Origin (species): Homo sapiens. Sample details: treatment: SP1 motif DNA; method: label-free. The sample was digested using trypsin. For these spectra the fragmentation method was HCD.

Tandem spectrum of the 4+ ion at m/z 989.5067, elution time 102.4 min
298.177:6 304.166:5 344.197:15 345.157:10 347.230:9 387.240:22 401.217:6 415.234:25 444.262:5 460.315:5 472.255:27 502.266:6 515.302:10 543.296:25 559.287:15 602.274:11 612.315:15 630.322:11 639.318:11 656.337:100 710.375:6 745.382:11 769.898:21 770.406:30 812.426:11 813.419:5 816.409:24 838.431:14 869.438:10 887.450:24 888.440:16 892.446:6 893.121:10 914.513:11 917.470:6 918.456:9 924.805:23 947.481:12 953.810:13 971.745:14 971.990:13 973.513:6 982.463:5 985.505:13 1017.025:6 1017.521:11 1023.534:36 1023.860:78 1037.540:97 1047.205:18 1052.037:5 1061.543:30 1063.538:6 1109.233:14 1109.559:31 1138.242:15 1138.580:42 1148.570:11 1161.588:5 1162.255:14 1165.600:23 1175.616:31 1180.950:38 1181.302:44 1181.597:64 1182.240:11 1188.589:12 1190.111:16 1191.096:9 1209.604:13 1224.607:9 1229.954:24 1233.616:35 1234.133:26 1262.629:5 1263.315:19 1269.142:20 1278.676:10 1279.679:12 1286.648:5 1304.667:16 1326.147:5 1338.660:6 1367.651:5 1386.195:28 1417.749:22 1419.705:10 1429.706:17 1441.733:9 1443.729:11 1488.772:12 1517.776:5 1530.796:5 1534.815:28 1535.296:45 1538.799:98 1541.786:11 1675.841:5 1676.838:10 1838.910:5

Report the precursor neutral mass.
Taking the proton mass 1.00728 off the m/z and then multiplying by 4 gives 3953.998 Da.

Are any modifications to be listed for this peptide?
Modifications to report: none.

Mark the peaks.
559.29 is y5, 656.34 is y6 +P, 812.43 is y8 +GV, 1037.54 is y10 +PQ, 1165.60 is y11 +Q, 1278.68 is y12 +I, 1441.73 is y13 +Y, 1538.80 is y14 +P, 769.90 is y14 2+, 1675.84 is y15 +H, 838.43 is y15 2+, 1838.91 is y16 +Y, 1061.54 is y19 2+ +PSV, 1161.59 is y21 2+ +SL, 1190.11 is y22 2+ +G, 1233.62 is y23 2+ +S, 1269.14 is y24 2+ +A, 1386.20 is y26 2+ +PH, 1429.71 is y27 2+ +S, 1023.53 is y29 3+ +PL, 1047.21 is y30 3+ +A, 1109.23 is y31 3+ +W, 1138.24 is y32 3+ +S, 1180.95 is y34 3+ +GA, 1229.95 is y35 3+ +F, 947.48 is y36 4+ +V, 971.75 is y37 4+ +P, 415.23 is b4, 472.26 is b5 +G, 543.30 is b6 +A, 630.32 is b7 +S, 816.41 is b8 +W, 887.45 is b9 +A, 745.38 is b15 2+, 917.47 is b19 2+, 893.12 is b26 3+, 639.32 is y6-NH3, 1148.57 is y11-NH3, 1109.56 is y20-NH3 2+, 1181.60 is y22-NH3 2+, 1224.61 is y23-H2O 2+, 612.32 is b7-H2O, 869.44 is b9-H2O, 387.24 is a4, 444.26 is a5, 515.30 is a6, 298.18 is PLS internal, 304.17 is VFG internal, 344.20 is PVF internal, 345.16 is ASW internal, 401.22 is PVFG internal, 502.27 is PYIQ internal, 770.41 is y14 2+ 13C, 971.99 is y37 4+ 13C, 1023.86 is y29 3+ 13C, 1138.58 is y32 3+ 13C, 1279.68 is y12 13C

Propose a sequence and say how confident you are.
APVFGASWAPLSPHASGSLPSVYHPYIQPQGVPPAESR
Confidence: confident